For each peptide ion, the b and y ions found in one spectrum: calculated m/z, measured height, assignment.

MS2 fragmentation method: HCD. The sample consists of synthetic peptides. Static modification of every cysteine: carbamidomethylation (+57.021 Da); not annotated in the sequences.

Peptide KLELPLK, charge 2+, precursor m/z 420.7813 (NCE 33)
1) 147.113;63 = y(1)
2) 242.186;10 = b(2)
3) 260.197;16 = y(2)
4) 357.250;100 = y(3)
5) 371.229;5 = b(3)
6) 470.334;23 = y(4)
7) 484.313;37 = b(4)
8) 581.366;19 = b(5)
9) 599.376;28 = y(5)
10) 694.450;7 = b(6)
11) 712.460;53 = y(6)

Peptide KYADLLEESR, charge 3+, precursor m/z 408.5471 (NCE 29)
1) 175.119;22 = y(1)
2) 262.151;44 = y(2)
3) 363.203;8 = b(3)
4) 391.194;43 = y(3)
5) 478.230;25 = b(4)
6) 520.236;100 = y(4)
7) 591.314;66 = b(5)
8) 633.320;13 = y(5)
9) 704.398;17 = b(6)

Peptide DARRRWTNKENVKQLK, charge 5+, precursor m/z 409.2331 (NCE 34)
1) 147.113;100 = y(1)
2) 260.197;28 = y(2)
3) 328.191;9 = b(5) 2+
4) 352.853;11 = b(8) 3+
5) 388.255;30 = y(3)
6) 395.551;30 = b(9) 3+
7) 438.566;34 = b(10) 3+
8) 463.261;21 = y(11) 3+
9) 476.580;62 = b(11) 3+
10) 509.603;47 = b(12) 3+
11) 516.350;38 = y(4)
12) 528.776;21 = b(8) 2+
13) 552.301;25 = b(13) 3+
14) 592.823;17 = b(9) 2+
15) 594.987;19 = b(14) 3+
16) 657.345;21 = b(10) 2+
17) 714.366;25 = b(11) 2+
18) 763.900;15 = b(12) 2+

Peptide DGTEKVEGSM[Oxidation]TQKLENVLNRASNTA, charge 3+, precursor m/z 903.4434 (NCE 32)
1) 191.103;12 = y(2)
2) 274.103;35 = b(3)
3) 403.146;18 = b(4)
4) 531.241;12 = b(5)
5) 619.316;24 = y(6)
6) 630.309;59 = b(6)
7) 733.359;47 = y(7)
8) 759.352;35 = b(7)
9) 816.373;18 = b(8)
10) 846.443;100 = y(8)
11) 945.511;41 = y(9)
12) 975.489;29 = y(18) 2+
13) 1040.010;24 = y(19) 2+
14) 1059.554;65 = y(10)
15) 1089.545;35 = y(20) 2+
16) 1188.597;65 = y(11)
17) 1301.681;47 = y(12)

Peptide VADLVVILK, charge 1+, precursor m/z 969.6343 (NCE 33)
1) 147.113;8 = y(1)
2) 171.113;2 = b(2)
3) 260.197;12 = y(2)
4) 286.140;25 = b(3)
5) 373.281;18 = y(3)
6) 399.224;61 = b(4)
7) 472.349;24 = y(4)
8) 498.292;100 = b(5)
9) 571.418;5 = y(5)
10) 597.361;60 = b(6)
11) 684.502;6 = y(6)
12) 710.445;19 = b(7)
13) 799.529;4 = y(7)
14) 823.529;3 = b(8)

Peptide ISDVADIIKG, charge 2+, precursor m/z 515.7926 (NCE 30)
1) 201.123;39 = b(2)
2) 204.134;26 = y(2)
3) 316.150;24 = b(3)
4) 317.218;15 = y(3)
5) 415.219;3 = b(4)
6) 430.302;9 = y(4)
7) 459.251;1 = y(9) 2+
8) 486.256;5 = b(5)
9) 545.329;11 = y(5)
10) 601.283;23 = b(6)
11) 616.366;35 = y(6)
12) 714.367;11 = b(7)
13) 715.435;17 = y(7)
14) 830.462;59 = y(8)
15) 917.494;100 = y(9)

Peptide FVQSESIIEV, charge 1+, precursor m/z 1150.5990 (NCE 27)
1) 247.144;17 = b(2)
2) 375.203;85 = b(3)
3) 462.235;29 = b(4)
4) 591.277;53 = b(5)
5) 678.309;100 = b(6)
6) 791.393;47 = b(7)
7) 904.477;45 = b(8)
8) 1033.520;21 = b(9)

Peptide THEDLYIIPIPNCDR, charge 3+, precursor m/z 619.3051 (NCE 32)
1) 175.119;9 = y(1)
2) 239.114;5 = b(2)
3) 331.140;16 = y(5) 2+
4) 368.156;3 = b(3)
5) 380.169;1 = b(6) 2+
6) 436.208;4 = y(7) 2+
7) 436.711;5 = b(7) 2+
8) 450.177;2 = y(3)
9) 483.183;6 = b(4)
10) 492.750;2 = y(8) 2+
11) 493.253;2 = b(8) 2+
12) 564.219;4 = y(4)
13) 596.267;18 = b(5)
14) 661.272;80 = y(5)
15) 759.331;58 = b(6)
16) 774.356;5 = y(6)
17) 871.409;100 = y(7)
18) 872.415;97 = b(7)
19) 984.493;3 = y(8)
20) 985.499;13 = b(8)